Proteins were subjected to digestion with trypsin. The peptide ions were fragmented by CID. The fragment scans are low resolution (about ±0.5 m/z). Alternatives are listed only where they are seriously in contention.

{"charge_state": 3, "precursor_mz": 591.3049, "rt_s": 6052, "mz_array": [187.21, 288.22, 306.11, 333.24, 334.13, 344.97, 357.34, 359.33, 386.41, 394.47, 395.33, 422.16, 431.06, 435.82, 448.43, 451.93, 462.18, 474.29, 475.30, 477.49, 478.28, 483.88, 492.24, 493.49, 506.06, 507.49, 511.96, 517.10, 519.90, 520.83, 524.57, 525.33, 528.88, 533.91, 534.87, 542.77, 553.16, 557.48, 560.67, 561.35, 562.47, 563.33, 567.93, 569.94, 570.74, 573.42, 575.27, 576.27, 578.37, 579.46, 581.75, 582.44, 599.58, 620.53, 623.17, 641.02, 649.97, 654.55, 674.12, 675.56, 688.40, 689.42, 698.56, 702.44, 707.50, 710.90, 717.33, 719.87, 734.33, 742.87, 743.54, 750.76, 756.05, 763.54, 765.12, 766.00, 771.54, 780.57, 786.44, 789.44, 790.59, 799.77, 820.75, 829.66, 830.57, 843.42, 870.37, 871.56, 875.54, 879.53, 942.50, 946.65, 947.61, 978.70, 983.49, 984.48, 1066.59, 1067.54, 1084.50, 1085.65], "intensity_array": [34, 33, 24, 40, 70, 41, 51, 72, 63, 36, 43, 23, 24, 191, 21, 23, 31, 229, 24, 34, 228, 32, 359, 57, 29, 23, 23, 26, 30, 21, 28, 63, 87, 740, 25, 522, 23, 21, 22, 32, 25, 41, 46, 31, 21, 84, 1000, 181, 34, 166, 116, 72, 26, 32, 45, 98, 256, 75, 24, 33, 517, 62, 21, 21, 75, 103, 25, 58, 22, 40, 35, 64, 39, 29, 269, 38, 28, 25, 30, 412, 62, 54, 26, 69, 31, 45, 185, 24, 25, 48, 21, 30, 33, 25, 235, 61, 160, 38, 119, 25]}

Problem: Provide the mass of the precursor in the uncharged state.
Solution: 1770.893 Da, i.e. (m/z − 1.00728) × 3.

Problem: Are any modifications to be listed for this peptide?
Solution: No modifications to list.

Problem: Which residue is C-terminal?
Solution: Lysine (K)

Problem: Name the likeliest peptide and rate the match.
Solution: LEDFTDYEAITTIIK
Reliability: fairly confident

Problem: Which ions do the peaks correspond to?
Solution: y8-H2O²⁺ = 435.82; y4 = 474.29; y4 isotope = 475.30; b9-H2O²⁺ = 533.91; b9²⁺ = 542.77; y5 = 575.27; y5 isotope = 576.27; b11-H2O²⁺ = 641.02; b11²⁺ = 649.97; y6 = 688.40; y6 isotope = 689.42; y13²⁺ = 765.12; b9 = 1084.50; b9 isotope = 1085.65

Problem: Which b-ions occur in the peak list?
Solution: b9 and b11.

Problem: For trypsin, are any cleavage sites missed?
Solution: Count: 0.

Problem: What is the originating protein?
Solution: Potential ATP-binding protein (P18179), residues 212 to 226 (not unique: other genes encoding it, 10).